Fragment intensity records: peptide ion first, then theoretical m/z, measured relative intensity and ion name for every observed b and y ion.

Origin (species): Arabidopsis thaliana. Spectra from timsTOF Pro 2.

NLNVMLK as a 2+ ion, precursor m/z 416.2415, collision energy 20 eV
391.237 96 y3
441.246 46 b4
490.306 65 y4
604.349 100 y5
717.433 24 y6

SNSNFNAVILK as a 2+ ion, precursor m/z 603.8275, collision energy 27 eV
260.197 67 y2
373.281 49 y3
403.157 45 b4
472.349 48 y4
657.429 43 y6
735.306 43 b7
804.498 100 y7
918.541 85 y8
947.458 47 b9
1005.573 14 y9
1060.542 45 b10

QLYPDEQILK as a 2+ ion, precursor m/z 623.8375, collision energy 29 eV
405.213 85 b3
630.382 25 y5
745.409 60 y6
746.336 27 b6
842.462 87 y7
1005.525 100 y8
1118.609 83 y9

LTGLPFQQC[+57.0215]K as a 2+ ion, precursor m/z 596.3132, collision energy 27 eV
307.143 37 y2
435.202 16 y3
710.329 7 y5
807.382 100 y6
920.466 43 y7
977.487 83 y8
1078.535 72 y9

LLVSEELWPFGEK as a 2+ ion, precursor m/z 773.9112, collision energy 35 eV
480.245 79 y4
542.318 73 b5
577.298 100 y5
763.377 75 y6
784.445 94 b7
876.461 82 y7
970.524 56 b8
1005.504 17 y8
1134.547 46 y9
1221.579 44 y10
1320.647 42 y11